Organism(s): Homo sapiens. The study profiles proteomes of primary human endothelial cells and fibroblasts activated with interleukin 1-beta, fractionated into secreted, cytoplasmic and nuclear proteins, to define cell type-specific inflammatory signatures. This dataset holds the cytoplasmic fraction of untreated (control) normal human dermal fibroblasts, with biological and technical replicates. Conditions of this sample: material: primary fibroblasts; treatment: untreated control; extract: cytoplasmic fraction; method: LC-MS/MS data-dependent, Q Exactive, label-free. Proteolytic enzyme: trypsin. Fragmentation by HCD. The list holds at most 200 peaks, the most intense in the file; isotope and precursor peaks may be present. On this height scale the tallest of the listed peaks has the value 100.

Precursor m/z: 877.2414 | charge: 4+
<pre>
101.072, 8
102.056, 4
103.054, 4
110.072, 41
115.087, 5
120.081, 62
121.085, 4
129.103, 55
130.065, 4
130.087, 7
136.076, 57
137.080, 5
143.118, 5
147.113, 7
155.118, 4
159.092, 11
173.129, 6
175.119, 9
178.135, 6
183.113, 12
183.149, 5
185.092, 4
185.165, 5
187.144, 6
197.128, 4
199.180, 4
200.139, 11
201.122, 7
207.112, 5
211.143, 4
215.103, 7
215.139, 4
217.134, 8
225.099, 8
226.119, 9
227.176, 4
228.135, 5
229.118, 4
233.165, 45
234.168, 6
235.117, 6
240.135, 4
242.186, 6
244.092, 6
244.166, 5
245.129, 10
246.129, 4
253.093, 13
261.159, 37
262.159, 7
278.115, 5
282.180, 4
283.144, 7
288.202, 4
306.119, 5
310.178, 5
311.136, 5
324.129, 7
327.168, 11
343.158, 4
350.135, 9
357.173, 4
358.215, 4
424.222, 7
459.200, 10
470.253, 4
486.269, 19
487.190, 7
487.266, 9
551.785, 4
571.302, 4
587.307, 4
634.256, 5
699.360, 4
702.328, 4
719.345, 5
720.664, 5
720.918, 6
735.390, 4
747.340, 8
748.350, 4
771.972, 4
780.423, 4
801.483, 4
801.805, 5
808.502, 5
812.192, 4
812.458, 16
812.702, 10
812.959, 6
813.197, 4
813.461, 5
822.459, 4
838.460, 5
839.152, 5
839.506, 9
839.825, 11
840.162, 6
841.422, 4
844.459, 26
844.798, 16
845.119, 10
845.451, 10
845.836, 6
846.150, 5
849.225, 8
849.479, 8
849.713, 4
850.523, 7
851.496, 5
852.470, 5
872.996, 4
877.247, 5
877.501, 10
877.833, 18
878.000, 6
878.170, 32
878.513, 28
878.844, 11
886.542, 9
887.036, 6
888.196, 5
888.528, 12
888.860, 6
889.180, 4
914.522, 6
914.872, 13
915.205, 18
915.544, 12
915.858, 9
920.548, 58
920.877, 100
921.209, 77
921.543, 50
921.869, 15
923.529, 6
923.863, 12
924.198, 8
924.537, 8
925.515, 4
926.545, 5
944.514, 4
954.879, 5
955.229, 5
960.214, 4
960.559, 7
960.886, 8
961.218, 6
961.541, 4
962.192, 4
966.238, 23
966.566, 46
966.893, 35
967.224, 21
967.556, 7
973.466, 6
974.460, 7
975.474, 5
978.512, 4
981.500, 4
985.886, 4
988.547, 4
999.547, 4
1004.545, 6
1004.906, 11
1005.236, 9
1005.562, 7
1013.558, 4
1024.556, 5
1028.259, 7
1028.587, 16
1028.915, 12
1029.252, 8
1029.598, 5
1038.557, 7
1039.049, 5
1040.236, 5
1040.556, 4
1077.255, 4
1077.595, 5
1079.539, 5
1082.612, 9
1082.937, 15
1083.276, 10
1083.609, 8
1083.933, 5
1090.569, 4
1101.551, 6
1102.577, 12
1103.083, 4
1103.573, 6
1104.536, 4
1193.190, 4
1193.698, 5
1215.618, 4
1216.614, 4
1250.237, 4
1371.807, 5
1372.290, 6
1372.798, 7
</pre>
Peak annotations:
  147.113 y_1+ +K
  244.166 y_2+ +P
  771.972 y_14++
  886.542 y_16++ +TQ
  801.483 y_21+++
  839.152 y_22+++ +I
  888.196 y_23+++ +F
  920.548 y_24+++ +P
  966.238 y_25+++ +H
  1028.259 y_27+++ +AD
  1082.612 y_28+++ +Y
  261.159 b_2+ +LF
  424.222 b_3+ +Y
  747.340 b_6+ +ADH
  1104.536 b_9+ +PFI
  129.103 y_1-H2O+
  130.087 y_1-NH3+
  808.502 y_7-NH3+
  1193.190 y_21-NH3++
  1371.807 y_24-NH3++
  973.466 b_8-H2O+
  233.165 a_2+
  872.996 precursor-NH3++++
  877.247 precursor++++
  350.135 int(YAD)
  358.215 int(PFI)
  101.072 immonium Q
  110.072 immonium H
  120.081 immonium F
  136.076 immonium Y
  121.085 immonium F iso1
  137.080 immonium Y iso1
  234.168 a_2+ iso1
  748.350 b_6+ iso1
  877.501 precursor++++ iso1
  887.036 y_16++ iso1
  888.528 y_23+++ iso1
  888.860 y_23+++ iso2
  920.877 y_24+++ iso1
  921.209 y_24+++ iso2
  921.543 y_24+++ iso3
  966.566 y_25+++ iso1
  966.893 y_25+++ iso2
  967.224 y_25+++ iso3
  1028.587 y_27+++ iso1
  1028.915 y_27+++ iso2
  1029.252 y_27+++ iso3
  1082.937 y_28+++ iso1
  1083.276 y_28+++ iso2
  1083.609 y_28+++ iso3
  1193.698 y_21-NH3++ iso1
Possible peptides: {"LFYADHPFIFLVRDTQSGSLLFIGRLVRPK": 0.90}
Molecular formula: C167H257N43O40
Calculated mass: 3504.9398 Da
Precursor mass error: -0.9 ppm
Bond coverage: 11 of 29
Protein: Serpin H1 (SERPINH1, P50454)
Protein's organism: Homo sapiens
Measured neutral mass: 3504.936 Da
Order not shown by the fragments: L1-F2, A4-D5, F10-D14, T15-Q16, S17-R28